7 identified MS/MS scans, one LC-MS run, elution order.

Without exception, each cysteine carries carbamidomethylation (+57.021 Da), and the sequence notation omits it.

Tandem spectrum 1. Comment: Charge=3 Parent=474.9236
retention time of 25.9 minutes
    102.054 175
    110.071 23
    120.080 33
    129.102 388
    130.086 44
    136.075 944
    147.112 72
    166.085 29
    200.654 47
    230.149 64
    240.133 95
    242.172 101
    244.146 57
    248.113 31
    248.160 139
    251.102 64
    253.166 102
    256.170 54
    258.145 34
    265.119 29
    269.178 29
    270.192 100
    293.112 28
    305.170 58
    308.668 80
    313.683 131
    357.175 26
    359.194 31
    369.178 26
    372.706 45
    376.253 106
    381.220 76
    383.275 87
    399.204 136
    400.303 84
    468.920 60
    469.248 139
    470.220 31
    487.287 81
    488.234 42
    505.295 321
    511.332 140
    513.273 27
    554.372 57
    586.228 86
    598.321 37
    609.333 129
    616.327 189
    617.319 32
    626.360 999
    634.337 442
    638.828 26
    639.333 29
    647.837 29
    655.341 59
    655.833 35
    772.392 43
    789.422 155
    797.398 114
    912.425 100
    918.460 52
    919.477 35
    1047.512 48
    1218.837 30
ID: LRLQDYEEKTK [99%]
Stretches of unproven order: none
Interpreted peaks:
m/z 102.054: immonium E
m/z 129.102: y1-18
m/z 130.086: y1-17
m/z 136.075: immonium Y
m/z 147.112: y1
m/z 230.149: y2-18
m/z 240.133: EK-18 internal
m/z 244.146: y4-18^2
m/z 248.160: y2
m/z 253.166: b2-17
m/z 256.170: b4^2
m/z 258.145: EK internal
m/z 265.119: YE-28 internal
m/z 270.192: b2
m/z 293.112: YE internal
m/z 305.170: b5-17^2
m/z 308.668: y5-18^2
m/z 313.683: b5^2
m/z 357.175: LQD internal
m/z 359.194: EKT internal
m/z 376.253: y3
m/z 383.275: b3
m/z 399.204: y6^2
m/z 468.920: precursor-18^3
m/z 469.248: precursor-17^3
m/z 487.287: y4-18
m/z 488.234: EEKT internal
m/z 505.295: y4
m/z 511.332: b4
m/z 513.273: RLQD internal
m/z 609.333: b5-17
m/z 616.327: y5-18
m/z 617.319: y5-17
m/z 626.360: b5
m/z 634.337: y5
m/z 638.828: b10^2
m/z 639.333: b10^2 iso1
m/z 655.341: y10^2
m/z 772.392: b6-17
m/z 789.422: b6
m/z 797.398: y6
m/z 912.425: y7
m/z 918.460: b7
m/z 1047.512: b8

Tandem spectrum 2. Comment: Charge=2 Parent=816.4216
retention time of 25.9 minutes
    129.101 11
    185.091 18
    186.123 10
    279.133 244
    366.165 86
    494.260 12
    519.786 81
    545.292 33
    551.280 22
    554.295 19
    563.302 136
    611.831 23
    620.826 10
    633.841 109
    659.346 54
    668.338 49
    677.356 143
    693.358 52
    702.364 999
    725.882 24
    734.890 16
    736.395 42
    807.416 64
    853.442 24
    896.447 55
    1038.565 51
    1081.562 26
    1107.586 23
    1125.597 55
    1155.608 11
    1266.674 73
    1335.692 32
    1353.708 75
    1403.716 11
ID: LDPGRIEDGKGKSPY [99%]
Stretches of unproven order: L1-D2, P3-D8, G9-K10
Interpreted peaks:
m/z 185.091: SP internal
m/z 186.123: GK internal
m/z 279.133: y2
m/z 366.165: y3
m/z 494.260: y4
m/z 551.280: y5
m/z 633.841: b12^2
m/z 677.356: b13^2
m/z 693.358: y13-18^2
m/z 702.364: y13^2
m/z 725.882: b14^2
m/z 736.395: y7
m/z 807.416: precursor-18^2
m/z 896.447: b8
m/z 1081.562: b10
m/z 1266.674: b12
m/z 1335.692: b13-18
m/z 1353.708: b13
m/z 1403.716: y13

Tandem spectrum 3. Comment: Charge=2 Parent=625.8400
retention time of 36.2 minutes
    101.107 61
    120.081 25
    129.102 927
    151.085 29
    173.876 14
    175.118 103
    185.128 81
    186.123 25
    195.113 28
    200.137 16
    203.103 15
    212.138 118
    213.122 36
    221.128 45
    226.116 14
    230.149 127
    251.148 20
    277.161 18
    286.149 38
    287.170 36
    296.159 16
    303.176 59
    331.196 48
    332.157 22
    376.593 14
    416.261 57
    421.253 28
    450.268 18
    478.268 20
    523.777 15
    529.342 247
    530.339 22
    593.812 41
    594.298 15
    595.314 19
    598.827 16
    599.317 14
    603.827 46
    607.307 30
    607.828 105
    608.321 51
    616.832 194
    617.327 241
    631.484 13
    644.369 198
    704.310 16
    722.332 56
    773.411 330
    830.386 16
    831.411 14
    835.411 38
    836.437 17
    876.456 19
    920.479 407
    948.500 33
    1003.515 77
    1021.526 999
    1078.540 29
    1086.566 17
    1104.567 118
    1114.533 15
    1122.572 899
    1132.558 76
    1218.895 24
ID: KTTFEDLIQR [99%]
Stretches of unproven order: none
Interpreted peaks:
m/z 101.107: a1
m/z 120.081: immonium F
m/z 175.118: y1
m/z 203.103: TT internal
m/z 212.138: b2-18
m/z 213.122: b2-17
m/z 230.149: b2
m/z 286.149: y2-17
m/z 303.176: y2
m/z 331.196: b3
m/z 416.261: y3
m/z 450.268: a4
m/z 478.268: b4
m/z 529.342: y4
m/z 607.307: b5
m/z 616.832: precursor-18^2
m/z 617.327: precursor-17^2
m/z 644.369: y5
m/z 722.332: b6
m/z 773.411: y6
m/z 835.411: b7
m/z 920.479: y7
m/z 948.500: b8
m/z 1003.515: y8-18
m/z 1021.526: y8
m/z 1104.567: y9-18
m/z 1122.572: y9

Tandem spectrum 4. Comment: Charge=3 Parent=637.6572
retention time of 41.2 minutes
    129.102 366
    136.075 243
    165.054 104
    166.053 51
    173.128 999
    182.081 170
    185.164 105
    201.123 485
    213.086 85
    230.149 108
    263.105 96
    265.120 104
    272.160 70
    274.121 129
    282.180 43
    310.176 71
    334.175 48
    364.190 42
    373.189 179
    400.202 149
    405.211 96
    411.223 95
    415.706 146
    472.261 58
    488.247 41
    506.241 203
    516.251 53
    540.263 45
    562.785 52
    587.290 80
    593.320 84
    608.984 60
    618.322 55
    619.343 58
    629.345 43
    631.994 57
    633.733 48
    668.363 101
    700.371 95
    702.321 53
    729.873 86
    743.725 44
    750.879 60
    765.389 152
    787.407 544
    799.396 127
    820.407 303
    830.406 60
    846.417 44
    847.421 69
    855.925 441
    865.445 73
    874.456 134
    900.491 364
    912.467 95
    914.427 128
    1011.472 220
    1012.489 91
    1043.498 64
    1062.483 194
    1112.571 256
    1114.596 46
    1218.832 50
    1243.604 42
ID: SLAPRFDLPDMKETKY [99%]
Stretches of unproven order: P4-D7
Interpreted peaks:
m/z 136.075: immonium Y
m/z 173.128: a2
m/z 182.081: y1
m/z 201.123: b2
m/z 213.086: PD internal
m/z 230.149: TK internal
m/z 272.160: b3
m/z 282.180: LAP internal
m/z 310.176: y2
m/z 400.202: y6^2
m/z 411.223: y3
m/z 506.241: y8^2
m/z 516.251: PRFD internal
m/z 540.263: y4
m/z 562.785: y9^2
m/z 668.363: y5
m/z 750.879: b13^2
m/z 787.407: b7
m/z 799.396: y6
m/z 820.407: y13^2
m/z 847.421: y14-17^2
m/z 855.925: y14^2
m/z 865.445: b15^2
m/z 900.491: b8
m/z 912.467: y15^2
m/z 914.427: y7
m/z 1011.472: y8
m/z 1112.571: b10
m/z 1243.604: b11

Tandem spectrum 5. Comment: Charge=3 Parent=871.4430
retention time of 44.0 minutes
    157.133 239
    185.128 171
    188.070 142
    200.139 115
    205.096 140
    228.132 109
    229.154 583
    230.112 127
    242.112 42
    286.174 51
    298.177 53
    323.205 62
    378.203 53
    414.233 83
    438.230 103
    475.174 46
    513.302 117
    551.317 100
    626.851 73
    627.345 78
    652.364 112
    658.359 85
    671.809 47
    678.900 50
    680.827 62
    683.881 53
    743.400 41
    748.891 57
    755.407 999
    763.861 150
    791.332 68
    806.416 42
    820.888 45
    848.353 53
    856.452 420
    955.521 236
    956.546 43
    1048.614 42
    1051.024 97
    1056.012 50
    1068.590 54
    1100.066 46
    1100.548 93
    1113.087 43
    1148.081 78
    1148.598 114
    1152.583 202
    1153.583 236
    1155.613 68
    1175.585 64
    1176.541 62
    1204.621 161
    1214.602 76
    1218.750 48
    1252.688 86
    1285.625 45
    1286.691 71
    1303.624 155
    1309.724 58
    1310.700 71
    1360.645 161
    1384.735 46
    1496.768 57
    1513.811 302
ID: AITQVSKGTCEQGPSIVTPPKDIW [90%]
Stretches of unproven order: A1-I2, S6-E11, P14-S15, P20-D22
Interpreted peaks:
m/z 157.133: a2
m/z 185.128: b2
m/z 200.139: QV-28 internal
m/z 205.096: y1
m/z 228.132: QV internal
m/z 230.112: TQ internal
m/z 242.112: GPS internal
m/z 286.174: b3
m/z 298.177: PSI internal
m/z 323.205: PPK internal
m/z 378.203: y6^2
m/z 414.233: b4
m/z 438.230: PPKD internal
m/z 513.302: b5
m/z 551.317: PPKDI internal
m/z 626.851: y11^2
m/z 658.359: y5
m/z 680.827: b13^2
m/z 755.407: y6
m/z 763.861: b15-18^2
m/z 820.888: b16-17^2
m/z 856.452: y7
m/z 955.521: y8
m/z 1068.590: y9
m/z 1100.066: y20^2
m/z 1148.081: b22^2
m/z 1175.585: b11
m/z 1204.621: b23^2
m/z 1214.602: y22^2
m/z 1252.688: y11
m/z 1285.625: b12-18
m/z 1303.624: b12
m/z 1309.724: y12
m/z 1360.645: b13

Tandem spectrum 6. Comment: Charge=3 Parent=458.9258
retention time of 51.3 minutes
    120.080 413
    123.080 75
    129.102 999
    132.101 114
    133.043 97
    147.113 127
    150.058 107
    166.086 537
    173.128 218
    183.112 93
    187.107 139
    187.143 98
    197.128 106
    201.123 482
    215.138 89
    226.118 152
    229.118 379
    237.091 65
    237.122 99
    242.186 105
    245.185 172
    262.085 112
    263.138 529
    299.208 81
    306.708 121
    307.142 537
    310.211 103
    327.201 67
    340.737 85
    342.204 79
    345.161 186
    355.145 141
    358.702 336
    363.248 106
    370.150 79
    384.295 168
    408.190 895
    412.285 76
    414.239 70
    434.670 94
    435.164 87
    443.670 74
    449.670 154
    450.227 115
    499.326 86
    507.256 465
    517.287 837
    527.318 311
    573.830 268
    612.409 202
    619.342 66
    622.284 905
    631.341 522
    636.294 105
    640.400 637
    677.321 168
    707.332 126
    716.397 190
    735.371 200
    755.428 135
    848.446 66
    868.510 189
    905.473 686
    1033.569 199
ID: LDIKGLLDVTCK [99%]
Stretches of unproven order: none
Interpreted peaks:
m/z 129.102: y1-18
m/z 133.043: immonium C(cam)
m/z 147.113: y1
m/z 201.123: a2
m/z 229.118: b2
m/z 242.186: IK internal
m/z 262.085: TC internal
m/z 299.208: IKG internal
m/z 307.142: y2
m/z 342.204: b3
m/z 408.190: y3
m/z 507.256: y4
m/z 517.287: y9^2
m/z 527.318: b5
m/z 573.830: y10^2
m/z 612.409: a6
m/z 622.284: y5
m/z 631.341: y11^2
m/z 640.400: b6
m/z 735.371: y6
m/z 848.446: y7
m/z 868.510: b8
m/z 905.473: y8
m/z 1033.569: y9

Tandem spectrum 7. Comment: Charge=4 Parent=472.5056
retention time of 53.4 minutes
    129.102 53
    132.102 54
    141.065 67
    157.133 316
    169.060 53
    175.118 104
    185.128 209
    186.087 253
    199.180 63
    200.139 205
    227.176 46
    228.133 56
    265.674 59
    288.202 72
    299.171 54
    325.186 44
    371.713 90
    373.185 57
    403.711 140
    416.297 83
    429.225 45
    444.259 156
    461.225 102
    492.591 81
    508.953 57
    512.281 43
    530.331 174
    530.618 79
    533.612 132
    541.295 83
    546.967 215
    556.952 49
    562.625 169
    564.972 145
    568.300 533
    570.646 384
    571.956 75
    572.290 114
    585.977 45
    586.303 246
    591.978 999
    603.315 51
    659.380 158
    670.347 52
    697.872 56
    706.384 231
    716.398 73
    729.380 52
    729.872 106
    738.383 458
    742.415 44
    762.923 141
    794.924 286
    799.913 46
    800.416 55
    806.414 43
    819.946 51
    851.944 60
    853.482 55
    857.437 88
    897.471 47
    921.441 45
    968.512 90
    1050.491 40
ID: IANIGRLVEDM(ox)ENKIR [99%]
Stretches of unproven order: G5-V8
Interpreted peaks:
m/z 157.133: a2
m/z 175.118: y1
m/z 185.128: b2
m/z 186.087: AN internal
m/z 200.139: y3-17^2
m/z 228.133: NI internal
m/z 265.674: y4^2
m/z 288.202: y2
m/z 299.171: b3
m/z 371.713: y6-64^2
m/z 403.711: y6^2
m/z 416.297: y3
m/z 429.225: y7-64^2
m/z 461.225: y7^2
m/z 492.591: y12^3
m/z 568.300: y14^3
m/z 591.978: y15^3
m/z 659.380: y5
m/z 706.384: y12-64^2
m/z 729.380: y12-18^2
m/z 729.872: y12-17^2
m/z 738.383: y12^2
m/z 742.415: y6-64
m/z 762.923: y13-64^2
m/z 794.924: y13^2
m/z 800.416: b14^2
m/z 806.414: y6
m/z 819.946: y14-64^2
m/z 851.944: y14^2
m/z 921.441: y7
m/z 1050.491: y8

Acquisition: The sample derives from Homo sapiens. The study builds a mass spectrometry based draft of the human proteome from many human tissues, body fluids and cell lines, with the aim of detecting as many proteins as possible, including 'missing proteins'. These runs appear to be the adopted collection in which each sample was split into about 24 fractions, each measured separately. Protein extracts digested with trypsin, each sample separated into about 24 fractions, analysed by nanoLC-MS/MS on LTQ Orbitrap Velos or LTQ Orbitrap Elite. Fragmentation: HCD.